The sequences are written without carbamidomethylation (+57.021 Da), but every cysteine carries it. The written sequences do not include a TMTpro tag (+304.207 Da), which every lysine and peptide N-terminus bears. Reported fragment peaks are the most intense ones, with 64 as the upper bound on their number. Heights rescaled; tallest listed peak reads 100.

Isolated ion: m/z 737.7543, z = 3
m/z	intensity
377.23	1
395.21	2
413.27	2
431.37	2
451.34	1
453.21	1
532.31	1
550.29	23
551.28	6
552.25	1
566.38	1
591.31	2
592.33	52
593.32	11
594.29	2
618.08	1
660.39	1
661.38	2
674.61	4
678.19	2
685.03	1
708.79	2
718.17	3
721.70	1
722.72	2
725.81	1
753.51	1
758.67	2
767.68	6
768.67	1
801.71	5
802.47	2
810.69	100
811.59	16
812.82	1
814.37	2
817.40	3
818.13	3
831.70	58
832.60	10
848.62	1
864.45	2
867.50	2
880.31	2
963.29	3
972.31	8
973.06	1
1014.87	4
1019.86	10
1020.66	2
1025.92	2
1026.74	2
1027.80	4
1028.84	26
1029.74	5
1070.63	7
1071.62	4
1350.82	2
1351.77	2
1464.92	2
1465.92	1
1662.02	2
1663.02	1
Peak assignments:
* 550.29 = y5
* 1350.82 = y12
* 810.69 = y14++ +LR
* 592.33 = b3 +ATD
* 431.37 = b5++ +LR
* 674.61 = b9++
* 718.17 = b10++ +S
* 767.68 = b11++ +V
* 831.70 = b12++ +Q
* 880.31 = b13++ +P
* 972.31 = b15++ +PS
* 1028.84 = b16++ +L
* 758.67 = b11-H2O++
* 963.29 = b15-H2O++
* 1019.86 = b16-H2O++
* 551.28 = y5 M+1
* 593.32 = b3 M+1
* 1351.77 = y12 M+1
Best match: ATDLRPIYISVQPPSLH [0.99]
Mods: only the fixed ones
Calculated mass: 2210.2384 Da
Precursor error: +1.2 ppm
Matched intensity: 74%
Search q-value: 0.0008
Measured neutral mass: 2210.241 Da
Cleavage: one end was not made by the enzyme
Order taken from the database: A1-D3, L4-R5, P6-I9, P14-S15

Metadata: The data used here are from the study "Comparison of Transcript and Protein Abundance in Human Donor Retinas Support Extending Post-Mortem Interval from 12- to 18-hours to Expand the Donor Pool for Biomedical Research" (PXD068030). The specimen is from Homo sapiens. The sample: material: retina (macular punch inferior to fovea); mixed in multiplex: post-mortem interval 12 h and 18 h, 7 donors; fraction: high pH fraction 30% acetonitrile. Proteolysis was carried out with trypsin. The mass spectrometer used was Orbitrap Eclipse, with CID as the fragmentation method. Fragment tolerance: 0.5 m/z.